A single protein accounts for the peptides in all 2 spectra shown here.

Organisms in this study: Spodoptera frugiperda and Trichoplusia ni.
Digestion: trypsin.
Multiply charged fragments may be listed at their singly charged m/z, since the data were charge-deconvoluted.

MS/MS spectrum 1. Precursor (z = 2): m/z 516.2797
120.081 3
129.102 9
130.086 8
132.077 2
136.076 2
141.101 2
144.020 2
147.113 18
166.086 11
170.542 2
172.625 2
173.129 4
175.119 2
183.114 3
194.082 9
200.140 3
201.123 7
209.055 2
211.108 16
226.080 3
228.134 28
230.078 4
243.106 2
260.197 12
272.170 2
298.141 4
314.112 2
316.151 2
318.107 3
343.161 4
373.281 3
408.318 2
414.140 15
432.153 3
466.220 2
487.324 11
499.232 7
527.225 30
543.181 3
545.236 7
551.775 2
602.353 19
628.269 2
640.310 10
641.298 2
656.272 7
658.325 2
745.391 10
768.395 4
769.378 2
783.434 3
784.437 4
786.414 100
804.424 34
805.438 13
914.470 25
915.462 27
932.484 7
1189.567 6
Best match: VQW(+15.99)DNILK
Est. probability: 0.90
Labelled peaks: 129.102 y1-H2O | 130.086 y1-NH3 | 147.113 y1 | 200.140 a2 | 211.108 b2-NH3 | 228.134 b2 | 230.078 int DN | 260.197 y2 | 318.107 int W(+15.99)D | 343.161 int DNI | 373.281 y3 | 432.153 int W(+15.99)DN | 487.324 y4 | 527.225 b4-H2O | 545.236 b4 | 602.353 y5 | 786.414 y6-H2O | 804.424 y6 | 914.470 y7-H2O | 915.462 y7-NH3 | 932.484 y7

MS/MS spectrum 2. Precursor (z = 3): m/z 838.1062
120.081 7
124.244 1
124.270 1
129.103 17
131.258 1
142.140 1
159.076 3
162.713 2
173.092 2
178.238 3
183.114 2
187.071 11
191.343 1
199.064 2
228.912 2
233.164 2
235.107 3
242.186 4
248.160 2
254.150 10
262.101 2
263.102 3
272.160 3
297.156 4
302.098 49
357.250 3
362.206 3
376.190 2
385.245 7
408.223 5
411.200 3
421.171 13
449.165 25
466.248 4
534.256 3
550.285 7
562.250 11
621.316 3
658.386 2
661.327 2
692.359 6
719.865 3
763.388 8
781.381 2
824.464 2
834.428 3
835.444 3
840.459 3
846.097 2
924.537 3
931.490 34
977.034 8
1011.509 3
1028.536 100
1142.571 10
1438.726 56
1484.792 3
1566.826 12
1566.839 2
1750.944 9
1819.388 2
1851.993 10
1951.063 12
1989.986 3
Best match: DAN(+0.98)FIVTAIKPAQNPPAAAASTNTK
Est. probability: 0.99
Labelled peaks: 120.081 imm. F | 129.103 y1-H2O | 159.076 a2 | 173.092 y3-NH3++ | 187.071 b2 | 235.107 int N(+0.98)F-CO | 242.186 int IK | 248.160 y2 | 254.150 int VTA-H2O | 263.102 int N(+0.98)F | 272.160 int VTA | 297.156 int PAQ | 302.098 b3 | 362.206 y3 | 376.190 int N(+0.98)FI | 385.245 int IVTA | 408.223 int PPAAA | 411.200 int PAQN | 421.171 a4 | 449.165 b4 | 466.248 y10++ | 534.256 a5 | 550.285 y5 | 562.250 b5 | 621.316 y6 | 661.327 b6 | 692.359 y7 | 719.865 y15++ | 763.388 y8 | 834.428 y9 | 840.459 y17++ | 931.490 y10 | 1011.509 y11-NH3 | 1028.536 y11 | 1142.571 y12 | 1438.726 y15 | 1484.792 b14 | 1566.826 y16 | 1750.944 y18 | 1851.993 y19 | 1951.063 y20

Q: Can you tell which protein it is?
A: Ice-structuring glycoprotein-like isoform X1 (LOC113507722, A0A7E5WZZ1, Trichoplusia ni).

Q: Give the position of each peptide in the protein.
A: VQWDNILK (41-48), DANFIVTAIKPAQNPPAAAASTNTK (101-125).

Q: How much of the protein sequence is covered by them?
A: Residues covered: 33; residues in the protein: 338; coverage: 10%.